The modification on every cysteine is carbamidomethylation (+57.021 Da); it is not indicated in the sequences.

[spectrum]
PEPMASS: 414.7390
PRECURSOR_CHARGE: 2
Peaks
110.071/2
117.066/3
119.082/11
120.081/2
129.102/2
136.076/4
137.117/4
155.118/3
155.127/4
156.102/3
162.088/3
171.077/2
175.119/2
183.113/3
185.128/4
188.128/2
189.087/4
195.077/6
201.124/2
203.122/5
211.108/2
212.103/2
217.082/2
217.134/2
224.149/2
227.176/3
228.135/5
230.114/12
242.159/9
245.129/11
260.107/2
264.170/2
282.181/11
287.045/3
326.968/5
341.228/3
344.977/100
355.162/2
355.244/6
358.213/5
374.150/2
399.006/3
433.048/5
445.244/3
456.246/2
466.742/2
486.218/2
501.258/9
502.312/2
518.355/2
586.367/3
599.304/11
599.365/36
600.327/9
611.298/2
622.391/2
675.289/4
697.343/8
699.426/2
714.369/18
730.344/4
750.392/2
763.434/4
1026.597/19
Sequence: TQPFISK[+8.0142], probability 99%
Chemical formula: C32[13C]6H61N7[15N]2O11
Calculated mass: 827.4633 Da
Error: +0.2 ppm
Intensity explained: 19%
Backbone bonds with an ion: 5 of 6
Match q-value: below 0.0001
Taxon: Homo sapiens
Annotation:
- 120.081: imm. F
- 137.117: y1-H2O
- 155.127: y1
- 212.103: b2-H2O
- 224.149: y2-H2O
- 230.114: b2
- 242.159: y2
- 355.244: y3
- 502.312: y4
- 599.365: y5

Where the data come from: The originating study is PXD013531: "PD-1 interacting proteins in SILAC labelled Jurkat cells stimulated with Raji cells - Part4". The sample was obtained from Homo sapiens. The sample: strain: Jurkat T cells with heavy-labelled Raji B cells; material: PD-1-OST affinity-purified complexes from cell lysate; extract: Strep-Tactin affinity purification. The protease here was trypsin. Spectra were acquired on Orbitrap Fusion Lumos. Fragment peaks have been charge-reduced to 1+ wherever their charge could be determined.